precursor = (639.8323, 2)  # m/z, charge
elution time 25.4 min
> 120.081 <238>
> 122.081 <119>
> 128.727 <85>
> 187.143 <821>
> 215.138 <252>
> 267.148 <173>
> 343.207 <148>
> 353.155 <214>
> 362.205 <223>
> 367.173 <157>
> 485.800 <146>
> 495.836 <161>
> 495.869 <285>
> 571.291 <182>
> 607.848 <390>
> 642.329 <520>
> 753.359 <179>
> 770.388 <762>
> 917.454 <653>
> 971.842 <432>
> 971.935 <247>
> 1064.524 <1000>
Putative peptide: TIFFQANNPAR
Confidence: confident
Modified residues: none
Molecular formula: C58H87N17O16
Explained intensity: 67%
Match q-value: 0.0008
Source protein: Protein kinase domain-containing protein (SS50377_19149, V6LAJ3)
Taxon: Spironucleus salmonicida
Neutral mass: 1277.650 Da
Peak labels: 120.081 = imm F | 187.143 = a2 | 215.138 = b2 | 343.207 = y3 | 362.205 = b3 | 571.291 = y5 | 642.329 = y6 | 753.359 = y7-17 | 770.388 = y7 | 917.454 = y8 | 1064.524 = y9

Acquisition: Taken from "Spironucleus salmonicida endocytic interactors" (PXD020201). The specimen is from Spironucleus salmonicida. The sample: extract: native anti-HA co-immunoprecipitation eluate. The proteins underwent trypsin digestion. Spectra were acquired on Orbitrap Fusion Lumos.